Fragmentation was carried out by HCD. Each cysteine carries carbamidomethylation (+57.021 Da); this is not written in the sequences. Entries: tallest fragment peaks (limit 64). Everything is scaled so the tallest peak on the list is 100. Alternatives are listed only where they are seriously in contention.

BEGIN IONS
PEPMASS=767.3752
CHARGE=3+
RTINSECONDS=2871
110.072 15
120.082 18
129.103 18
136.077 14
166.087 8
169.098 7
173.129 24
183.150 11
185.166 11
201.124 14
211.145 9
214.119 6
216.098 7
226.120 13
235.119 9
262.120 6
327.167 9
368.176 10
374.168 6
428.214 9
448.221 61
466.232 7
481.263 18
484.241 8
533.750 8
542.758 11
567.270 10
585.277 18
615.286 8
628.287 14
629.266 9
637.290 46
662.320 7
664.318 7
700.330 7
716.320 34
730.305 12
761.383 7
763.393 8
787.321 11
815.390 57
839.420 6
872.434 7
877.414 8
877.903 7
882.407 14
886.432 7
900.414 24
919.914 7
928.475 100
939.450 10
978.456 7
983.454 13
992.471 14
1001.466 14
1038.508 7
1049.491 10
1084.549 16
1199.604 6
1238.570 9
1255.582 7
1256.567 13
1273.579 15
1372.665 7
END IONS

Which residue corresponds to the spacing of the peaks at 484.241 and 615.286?
The gap comes to 131.045. The residue that fits is methionine (M), residue mass 131.040.

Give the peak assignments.
y1 +F = 166.087 | y5 = 448.221 | y6 +H = 585.277 | y7 +M = 716.320 | y8 +V = 815.390 | y9 +L = 928.475 | y11 +GV = 1084.549 | b5 = 484.241 | b6 +M = 615.286 | b7 +D = 730.305 | b8 +G = 787.321 | b9 +L = 900.414 | b10 +T = 1001.466 | b13 +TNG = 1273.579 | b14 +V = 1372.665 | y3-18 = 262.120 | b5-18 = 466.232 | b9-18 = 882.407 | b10-18 = 983.454 | b13-18 = 1255.582 | b13-17 = 1256.567 | prec-18^3 = 761.383 | internal PA = 169.098 | internal TN = 216.098 | internal PAG = 226.120 | internal HP = 235.119 | internal VMH = 368.176 | internal TTNG = 374.168 | internal LVMH = 481.263 | internal PDGLMD = 629.266 | H immonium = 110.072 | F immonium = 120.082

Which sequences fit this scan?
TPDGLMDGLTTNGVLVMHPAGGF
Certainty: 0.99

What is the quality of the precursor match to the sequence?
By calculation the m/z is 767.3732, which means an error of +2.6 ppm.

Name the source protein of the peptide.
E3 ubiquitin-protein ligase pellino homolog 3 (PELI3, Q8N2H9), residues 225 to 247.

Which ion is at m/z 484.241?
m/z: 484.241 | Ion: b5 | Description: the first 5 residues (TPDGL), charge 1+